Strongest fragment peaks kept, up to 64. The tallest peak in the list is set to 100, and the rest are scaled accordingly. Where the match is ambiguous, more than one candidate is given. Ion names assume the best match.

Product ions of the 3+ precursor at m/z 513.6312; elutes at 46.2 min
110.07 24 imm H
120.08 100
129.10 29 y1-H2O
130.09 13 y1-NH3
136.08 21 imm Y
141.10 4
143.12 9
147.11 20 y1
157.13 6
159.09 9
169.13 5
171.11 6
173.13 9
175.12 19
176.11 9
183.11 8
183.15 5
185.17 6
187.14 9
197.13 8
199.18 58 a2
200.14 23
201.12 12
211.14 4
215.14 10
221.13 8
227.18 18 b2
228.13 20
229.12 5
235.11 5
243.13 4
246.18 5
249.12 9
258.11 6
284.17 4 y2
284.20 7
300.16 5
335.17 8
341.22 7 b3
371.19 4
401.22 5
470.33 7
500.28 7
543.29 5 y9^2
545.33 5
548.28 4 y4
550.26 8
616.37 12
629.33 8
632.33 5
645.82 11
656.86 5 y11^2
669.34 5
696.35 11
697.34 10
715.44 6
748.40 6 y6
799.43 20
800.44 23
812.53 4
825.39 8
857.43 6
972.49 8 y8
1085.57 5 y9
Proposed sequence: LLNILSHSLYTHK
Match probability: 99%
Monoisotopic mass: 1537.8617 Da; Error: +6.6 ppm; Share of listed intensity explained: 31%; Cleavages seen: 8 of 12; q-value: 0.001

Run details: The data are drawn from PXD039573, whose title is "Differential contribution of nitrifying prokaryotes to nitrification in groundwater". Sample details: material: groundwater filter biomass (0.2 µm); setting: karstic carbonate rock aquifer groundwater; extract: phenol-chloroform protein extract, in-gel tryptic digest. Enzymatic digestion was performed using trypsin. Acquisition details: instrument Q Exactive HF, fragmentation HCD.